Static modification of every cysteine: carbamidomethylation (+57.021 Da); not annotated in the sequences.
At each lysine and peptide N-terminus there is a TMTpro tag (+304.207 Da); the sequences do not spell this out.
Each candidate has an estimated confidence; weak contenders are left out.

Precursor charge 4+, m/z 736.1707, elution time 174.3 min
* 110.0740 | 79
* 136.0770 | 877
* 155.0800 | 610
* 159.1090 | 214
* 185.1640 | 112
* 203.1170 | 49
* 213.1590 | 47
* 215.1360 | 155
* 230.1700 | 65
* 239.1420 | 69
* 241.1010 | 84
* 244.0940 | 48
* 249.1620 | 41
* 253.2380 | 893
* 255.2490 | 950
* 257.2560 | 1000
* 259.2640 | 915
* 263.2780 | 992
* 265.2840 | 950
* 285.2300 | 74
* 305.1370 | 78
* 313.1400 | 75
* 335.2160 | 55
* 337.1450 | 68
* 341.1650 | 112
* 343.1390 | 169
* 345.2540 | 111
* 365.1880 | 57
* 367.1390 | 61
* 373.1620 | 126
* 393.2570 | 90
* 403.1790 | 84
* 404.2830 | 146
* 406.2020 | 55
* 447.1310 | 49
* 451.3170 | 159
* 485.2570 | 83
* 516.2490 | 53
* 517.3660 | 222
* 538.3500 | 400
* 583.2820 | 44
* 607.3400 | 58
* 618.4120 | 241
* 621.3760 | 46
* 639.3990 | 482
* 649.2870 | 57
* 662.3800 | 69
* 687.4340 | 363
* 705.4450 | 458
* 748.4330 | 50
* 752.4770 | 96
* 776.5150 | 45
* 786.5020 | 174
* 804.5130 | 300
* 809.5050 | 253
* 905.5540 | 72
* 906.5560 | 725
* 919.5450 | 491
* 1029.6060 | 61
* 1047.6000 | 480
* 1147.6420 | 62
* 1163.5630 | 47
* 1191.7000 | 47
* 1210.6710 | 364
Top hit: VLTSVDQYLELVGNSLPGITSK (prob. 0.99)
Elemental formula: C120[13C]14H223N27[15N]4O41
Monoisotopic mass: 2940.6669 Da
Cleavages seen: 14 of 21
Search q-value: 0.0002
Order not fixed by the main ion series: L9-L16
What each peak is:
451.32: y1
538.35: y2
639.40: y3
752.48: y4
809.51: y5
906.56: y6
404.28: b1
517.37: b2
618.41: b3
705.45: b4
804.51: b5
919.55: b6
1047.60: b7
1210.67: b8
687.43: b4-H2O
786.50: b5-H2O
776.52: a5
155.08: PG internal
185.16: LV-CO internal
213.16: LV internal
244.09: DQ internal
403.18: TSVD internal
136.08: immonium Y

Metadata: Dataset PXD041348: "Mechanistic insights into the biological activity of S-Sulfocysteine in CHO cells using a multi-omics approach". The material is from Cricetulus griseus. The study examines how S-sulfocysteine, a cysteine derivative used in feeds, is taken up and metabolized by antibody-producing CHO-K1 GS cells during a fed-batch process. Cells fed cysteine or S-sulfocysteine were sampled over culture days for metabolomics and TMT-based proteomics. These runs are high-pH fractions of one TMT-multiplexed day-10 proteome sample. Sample details: run type: fraction series; strain: CHO-K1 GS; material: cells; extract: tryptic peptides, high pH reversed-phase fraction; fraction: fraction 4. Proteolytic enzyme: trypsin. The data come from timsTOF Pro.